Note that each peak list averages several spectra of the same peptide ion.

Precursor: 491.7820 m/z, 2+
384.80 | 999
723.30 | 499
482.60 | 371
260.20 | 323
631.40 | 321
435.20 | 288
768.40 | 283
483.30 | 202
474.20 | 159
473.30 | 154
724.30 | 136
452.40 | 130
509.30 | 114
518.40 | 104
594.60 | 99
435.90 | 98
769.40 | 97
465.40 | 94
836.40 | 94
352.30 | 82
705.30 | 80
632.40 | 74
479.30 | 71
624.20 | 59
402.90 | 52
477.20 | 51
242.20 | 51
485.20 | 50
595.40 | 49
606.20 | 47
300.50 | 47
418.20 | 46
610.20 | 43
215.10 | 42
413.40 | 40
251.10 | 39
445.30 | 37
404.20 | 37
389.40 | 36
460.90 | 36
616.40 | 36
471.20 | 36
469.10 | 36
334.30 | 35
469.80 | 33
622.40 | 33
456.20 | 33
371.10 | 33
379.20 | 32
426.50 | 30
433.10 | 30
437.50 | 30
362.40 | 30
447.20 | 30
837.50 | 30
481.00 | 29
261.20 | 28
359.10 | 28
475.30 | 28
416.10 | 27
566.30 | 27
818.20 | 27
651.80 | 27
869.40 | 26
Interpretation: ITHLEEIK [99%]
Modified residues: none; Intensity explained: 66%; Protein: DNA-directed RNA polymerase II subunit RPB11 (rpb11, P87123); Protein positions: 94-101; Organism: Schizosaccharomyces pombe
What each peak is: 260.20 (y2); 389.40 (y3); 518.40 (y4); 631.40 (y5); 768.40 (y6); 384.80 (y6 2+); 435.20 (y7 2+); 215.10 (b2); 352.30 (b3); 465.40 (b4); 594.60 (b5); 723.30 (b6); 836.40 (b7); 242.20 (y2-H2O); 334.30 (b3-H2O); 705.30 (b6-H2O); 482.60 (prec-H2O 2+); 595.40 (b5 13C); 632.40 (y5 13C); 724.30 (b6 13C); 769.40 (y6 13C); 837.50 (b7 13C)

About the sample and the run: Sample: Schizosaccharomyces pombe. The method of fragmentation was CID. The fragment scans are low resolution (about ±0.5 m/z).